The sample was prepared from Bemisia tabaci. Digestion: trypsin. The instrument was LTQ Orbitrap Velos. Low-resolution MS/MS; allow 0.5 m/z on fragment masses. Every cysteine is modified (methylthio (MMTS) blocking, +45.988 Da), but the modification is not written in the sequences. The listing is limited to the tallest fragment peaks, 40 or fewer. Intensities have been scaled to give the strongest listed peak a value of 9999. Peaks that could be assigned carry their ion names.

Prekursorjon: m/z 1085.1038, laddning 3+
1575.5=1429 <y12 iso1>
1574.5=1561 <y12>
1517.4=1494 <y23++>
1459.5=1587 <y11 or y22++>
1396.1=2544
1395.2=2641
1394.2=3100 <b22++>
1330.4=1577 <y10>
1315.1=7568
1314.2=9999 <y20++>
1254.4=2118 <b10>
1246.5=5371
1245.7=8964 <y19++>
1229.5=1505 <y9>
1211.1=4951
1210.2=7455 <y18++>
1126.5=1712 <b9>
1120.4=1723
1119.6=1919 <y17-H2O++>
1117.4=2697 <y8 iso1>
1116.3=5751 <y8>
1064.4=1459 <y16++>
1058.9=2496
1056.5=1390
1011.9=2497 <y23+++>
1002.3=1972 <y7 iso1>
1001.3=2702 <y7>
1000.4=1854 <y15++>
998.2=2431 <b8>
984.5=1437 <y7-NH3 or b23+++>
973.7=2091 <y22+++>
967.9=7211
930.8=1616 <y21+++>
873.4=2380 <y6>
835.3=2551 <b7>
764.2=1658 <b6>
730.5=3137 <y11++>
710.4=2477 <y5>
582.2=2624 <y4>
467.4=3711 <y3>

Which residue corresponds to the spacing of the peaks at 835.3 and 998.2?
Peak-to-peak difference 162.9; matches tyrosine (Y), residue mass 163.1.

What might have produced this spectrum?
CADQYHAYQQCLYDETIDQYKDYER
Match confidence: 99%

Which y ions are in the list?
y3, y4, y5, y6, y7, y8, y9, y10, y11, y12, y15, y16, y18, y19, y20, y21, y22 and y23.

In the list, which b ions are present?
b6, b7, b8, b9, b10 and b22.

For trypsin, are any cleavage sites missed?
1 found, after K21.

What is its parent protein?
NADH dehydrogenase [ubiquinone] 1 beta subcomplex subunit 7 (BEMITA_LOCUS312, A0A9P0EYF4), residues 79 to 103.